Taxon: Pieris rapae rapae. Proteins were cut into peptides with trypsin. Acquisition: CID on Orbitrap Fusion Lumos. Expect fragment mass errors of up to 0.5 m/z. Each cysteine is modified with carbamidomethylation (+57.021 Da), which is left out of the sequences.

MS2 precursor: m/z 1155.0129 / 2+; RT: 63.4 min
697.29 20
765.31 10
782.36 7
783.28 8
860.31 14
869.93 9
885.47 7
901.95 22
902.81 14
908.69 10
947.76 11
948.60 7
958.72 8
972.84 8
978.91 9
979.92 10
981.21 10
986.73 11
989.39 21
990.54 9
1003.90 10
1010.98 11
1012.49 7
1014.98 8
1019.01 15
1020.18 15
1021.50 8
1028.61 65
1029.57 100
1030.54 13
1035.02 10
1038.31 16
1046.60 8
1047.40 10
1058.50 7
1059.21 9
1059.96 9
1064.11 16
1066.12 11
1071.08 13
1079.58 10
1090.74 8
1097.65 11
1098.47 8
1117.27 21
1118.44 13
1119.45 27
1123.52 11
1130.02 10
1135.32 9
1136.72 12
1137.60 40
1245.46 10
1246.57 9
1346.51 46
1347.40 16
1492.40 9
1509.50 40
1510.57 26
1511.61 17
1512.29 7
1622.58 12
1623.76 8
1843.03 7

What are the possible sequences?
- SIDENQIYTQQEYTEYER (99%)

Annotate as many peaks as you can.
1346.51 is y10; 1509.50 is y11; 1510.57 is y11 isotope; 1117.27 is y8; 989.39 is y7; 697.29 is y5; 1347.40 is y10 isotope; 860.31 is y6; 1118.44 is y8 isotope; 1622.58 is y12; 1245.46 is y9; 1047.40 is b9-NH3; 1246.57 is y9 isotope; 990.54 is y7 isotope; 1623.76 is y12 isotope; 783.28 is b7-NH3; 782.36 is b7-H2O

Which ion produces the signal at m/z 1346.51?
Assignment for m/z 1346.51: y10, i.e. the last 10 residues (TQQEYTEYER), charge 1+.

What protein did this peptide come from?
EF-hand domain-containing protein (PIBRA_LOCUS14027, A0A9P0TZ26, Pieris brassicae), residues 350 to 367 (shared; other genes: 1).